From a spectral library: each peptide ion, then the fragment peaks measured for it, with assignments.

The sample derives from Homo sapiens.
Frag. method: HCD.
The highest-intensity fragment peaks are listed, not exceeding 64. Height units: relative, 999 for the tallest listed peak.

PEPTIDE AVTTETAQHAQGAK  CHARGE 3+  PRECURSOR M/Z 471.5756
110.071 = 107 imm H
129.102 = 410 y1-H2O
130.086 = 321 y1-NH3
140.070 = 85
143.118 = 999 a2
147.112 = 280 y1
171.113 = 504 b2
175.107 = 207 int TT-CO
185.092 = 125 int TT-H2O
203.103 = 191 int TT
231.096 = 123 int TE
275.171 = 109 y3
330.870 = 245
382.880 = 166
383.878 = 295
387.462 = 82
392.866 = 86
393.859 = 147
410.831 = 102
410.875 = 143
411.862 = 268
427.882 = 123
428.834 = 156
430.554 = 113
432.555 = 115
451.211 = 122
474.270 = 165 y5
476.496 = 108
488.750 = 84
504.254 = 135
505.275 = 85
506.811 = 137
520.759 = 150 y10^2
562.781 = 125 y11-NH3^2
564.291 = 87
571.287 = 322 y11^2
575.274 = 119
611.328 = 168 y6
618.789 = 144
619.294 = 170
621.809 = 353 y12^2
632.784 = 169
739.390 = 133 y7
810.421 = 204 y8
911.475 = 274 y9
1040.524 = 213 y10
1144.589 = 87
1219.428 = 95
Assignment confidence: 99%

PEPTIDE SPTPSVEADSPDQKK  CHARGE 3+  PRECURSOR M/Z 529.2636
129.103 = 435 y1-H2O
130.087 = 149 y1-NH3
147.113 = 243 y1
157.098 = 908 a2
159.113 = 217 int SV-CO
167.082 = 267 b2-H2O
171.113 = 291 int PT-CO
185.093 = 999 b2
187.072 = 106 int AD
187.109 = 120 int SV
199.108 = 302 int PT
213.088 = 152 int PD
217.082 = 89
224.104 = 144
229.119 = 135 int VE
239.151 = 234
240.134 = 253
266.151 = 342 int PSV-H2O
268.130 = 284 b3-H2O
275.209 = 142 y2
284.161 = 165 int PSV
286.141 = 293 b3
296.162 = 152 int PTP
298.104 = 91
299.173 = 109 y5-H2O^2
308.178 = 499 y5^2
341.146 = 294 int PDQ
349.188 = 92
351.694 = 605 y6^2
367.201 = 152
385.209 = 92 int TPSV
385.257 = 249 y3-H2O
386.241 = 270 y3-NH3
403.268 = 386 y3
413.204 = 239 int PSVE
434.213 = 109
452.216 = 125 b5-H2O
469.241 = 262 int PDQK
470.232 = 113
496.241 = 100
500.237 = 175 y9-H2O^2
509.251 = 90 y9^2
518.295 = 329 y4
551.286 = 157 b6-H2O
556.275 = 105
558.781 = 117 y10^2
567.280 = 99
569.296 = 108 b6
599.268 = 255 int PSVEAD
602.298 = 119 y11^2
602.799 = 123 y11^2 isotope
615.348 = 870 y5
641.817 = 121 y12-H2O^2
650.824 = 568 y12^2
682.306 = 178
698.335 = 95 b7
701.346 = 110 y13^2
702.380 = 836 y6
817.409 = 275 y7
888.444 = 408 y8
999.476 = 190 y9-H2O
1017.489 = 418 y9
1116.558 = 132 y10
1203.585 = 116 y11
Assignment confidence: 90%
Not ruled out: PSTPSVEADSPDQKK, probability 5%

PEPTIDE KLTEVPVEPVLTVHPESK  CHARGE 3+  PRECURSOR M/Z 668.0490
110.072 = 114 imm H
120.081 = 55
129.103 = 537 y1-H2O
147.114 = 104 y1
169.135 = 779 int VP-CO
175.120 = 120
183.151 = 53
190.654 = 53
197.130 = 619 int VP
199.111 = 55 int EP-CO
201.125 = 58 int TV
216.136 = 61 y2-H2O
227.104 = 231 int EP
231.098 = 79 int TE
234.147 = 525 y2
235.121 = 60 int HP
242.186 = 64 b2
251.151 = 60
294.957 = 59
310.216 = 76 int PVL
314.135 = 60 int PES
326.173 = 550 int EVP
338.183 = 99 int TVH
340.074 = 59
341.021 = 93
346.153 = 136
350.983 = 79
359.030 = 325
395.805 = 66
428.214 = 61
441.236 = 95
442.235 = 99 y4-H2O
451.269 = 233 int LTVH
460.241 = 966 y4
506.919 = 61
527.489 = 63
538.300 = 214 b10-NH3^2
543.355 = 129 a5
553.337 = 255 b5-H2O
553.815 = 114 y10^2
554.826 = 88
556.309 = 89
561.278 = 93
566.362 = 65
571.348 = 999 b5
579.292 = 381 y5-H2O
597.301 = 367 y5
619.398 = 71
641.404 = 67
647.393 = 243 int PVLTVH
649.334 = 80
651.388 = 125 b6-NH3
696.368 = 228 y6
767.473 = 508 b7
797.422 = 655 y7
864.435 = 114
896.514 = 784 b8
910.505 = 655 y8
911.497 = 457
1009.560 = 123 y9
1092.650 = 95 b10
1106.619 = 484 y10
1310.835 = 84
1355.797 = 78
Assignment confidence: 99%

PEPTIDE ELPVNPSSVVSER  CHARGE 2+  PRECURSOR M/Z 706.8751
120.081 = 88
129.103 = 69
136.076 = 34
143.118 = 61
147.113 = 36
155.082 = 64
169.134 = 308 int PV-CO
171.113 = 36
175.119 = 126 y1
197.129 = 265 int PV
215.139 = 144 a2
225.124 = 15 b2-H2O
226.119 = 111
227.103 = 24
243.134 = 56 b2
283.177 = 37
297.192 = 46
298.141 = 30
311.172 = 412 int PVN
318.181 = 24
322.176 = 56 b3-H2O
325.187 = 40
340.186 = 28 b3
380.194 = 16
391.196 = 58 y3
393.252 = 25
430.726 = 52 y8^2
440.216 = 34
478.743 = 22 y9-H2O^2
487.750 = 57 y9^2
490.263 = 95 y4
527.250 = 26
557.332 = 75
577.302 = 35 y11-NH3^2
585.810 = 306 y11^2
589.332 = 46 y5
591.824 = 69
592.326 = 111
619.980 = 36
656.403 = 44
676.363 = 72 y6
689.368 = 23
734.331 = 46
760.066 = 22
763.394 = 99 y7
771.421 = 26
833.402 = 24
843.427 = 31 y8-NH3
858.459 = 102
860.448 = 999 y8
880.955 = 30
954.004 = 22
957.494 = 59
958.519 = 40
974.491 = 571 y9
985.450 = 45
1018.026 = 26
1036.502 = 27
1073.564 = 95 y10
1084.526 = 87
1085.560 = 41
1086.574 = 47
1123.531 = 36
1170.615 = 174 y11
Assignment confidence: 99%